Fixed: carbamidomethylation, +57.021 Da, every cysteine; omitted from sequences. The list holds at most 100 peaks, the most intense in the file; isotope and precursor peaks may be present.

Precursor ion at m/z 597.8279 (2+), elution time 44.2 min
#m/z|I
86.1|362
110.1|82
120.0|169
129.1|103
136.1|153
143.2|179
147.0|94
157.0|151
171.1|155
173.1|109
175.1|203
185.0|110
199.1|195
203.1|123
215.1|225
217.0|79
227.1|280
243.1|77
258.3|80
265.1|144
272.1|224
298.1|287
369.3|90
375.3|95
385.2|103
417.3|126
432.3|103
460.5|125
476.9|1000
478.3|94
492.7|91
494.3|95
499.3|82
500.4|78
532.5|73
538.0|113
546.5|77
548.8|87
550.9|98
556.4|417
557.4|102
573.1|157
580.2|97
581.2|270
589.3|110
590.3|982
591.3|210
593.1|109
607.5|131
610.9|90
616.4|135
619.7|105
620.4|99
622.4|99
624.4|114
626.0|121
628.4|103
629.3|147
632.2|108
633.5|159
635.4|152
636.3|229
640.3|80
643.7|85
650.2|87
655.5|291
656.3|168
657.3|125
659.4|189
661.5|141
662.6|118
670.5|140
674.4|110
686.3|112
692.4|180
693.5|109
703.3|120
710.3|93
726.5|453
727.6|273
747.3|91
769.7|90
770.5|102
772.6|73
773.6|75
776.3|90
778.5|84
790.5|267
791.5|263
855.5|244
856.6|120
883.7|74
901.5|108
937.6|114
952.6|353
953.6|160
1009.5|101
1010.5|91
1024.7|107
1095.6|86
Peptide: LEPEAVGNLPR, probability 99%
Chemical formula: C52H87N15O17
Monoisotopic mass: 1193.6404 Da
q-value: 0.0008
Taxon: Toxoplasma gondii
Residues whose order the peaks leave open: L1-E2
Peak assignments: 476.9 = y(9)^2; 726.5 = y(7); 556.4 = y(5); 952.6 = y(9); 655.5 = y(6); 727.6 = y(7) iso1; 855.5 = y(8); 215.1 = a(2); 272.1 = y(2); 175.1 = y(1); 953.6 = y(9) iso1; 856.6 = y(8) iso1; 385.2 = y(3); 557.4 = y(5) iso1; 499.3 = y(4); 243.1 = b(2); 532.5 = y(10)-18^2

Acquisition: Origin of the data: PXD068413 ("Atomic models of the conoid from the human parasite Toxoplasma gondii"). Organism: Toxoplasma gondii. Protease for the digest: trypsin. The spectra were recorded on Orbitrap Eclipse. Fragment tolerance: 0.5 m/z.